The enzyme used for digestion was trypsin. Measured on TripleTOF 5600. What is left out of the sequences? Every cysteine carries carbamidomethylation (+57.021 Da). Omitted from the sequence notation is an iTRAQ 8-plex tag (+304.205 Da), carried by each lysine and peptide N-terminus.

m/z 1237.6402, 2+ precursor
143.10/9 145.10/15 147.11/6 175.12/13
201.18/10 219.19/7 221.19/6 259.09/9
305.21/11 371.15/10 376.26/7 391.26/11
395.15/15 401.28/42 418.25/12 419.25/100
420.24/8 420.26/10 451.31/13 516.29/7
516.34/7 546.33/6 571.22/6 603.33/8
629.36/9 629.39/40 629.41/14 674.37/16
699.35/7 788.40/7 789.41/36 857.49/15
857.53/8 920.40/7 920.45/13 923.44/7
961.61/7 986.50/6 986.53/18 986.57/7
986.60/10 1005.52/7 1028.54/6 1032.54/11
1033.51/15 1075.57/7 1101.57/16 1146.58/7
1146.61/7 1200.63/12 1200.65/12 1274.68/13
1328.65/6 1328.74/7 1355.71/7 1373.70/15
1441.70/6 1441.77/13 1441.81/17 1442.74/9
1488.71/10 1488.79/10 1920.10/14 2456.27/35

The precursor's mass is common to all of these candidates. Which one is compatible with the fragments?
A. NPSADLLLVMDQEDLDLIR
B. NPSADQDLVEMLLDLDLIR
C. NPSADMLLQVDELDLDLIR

Answer: C

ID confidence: almost certain
Peaks accounted for: {"419.25": "b1", "401.28": "y3", "629.39": "y5", "789.41": "b5", "1101.57": "y9", "674.37": "b4", "1033.51": "b7", "920.45": "b6", "175.12": "y1", "1441.77": "y12", "1274.68": "b9", "1200.65": "y10", "391.26": "a1", "305.21": "tag ion", "1488.79": "b11", "603.33": "b3", "986.57": "y8", "1146.61": "b8", "1355.71": "b10-H2O", "1028.54": "y18++"}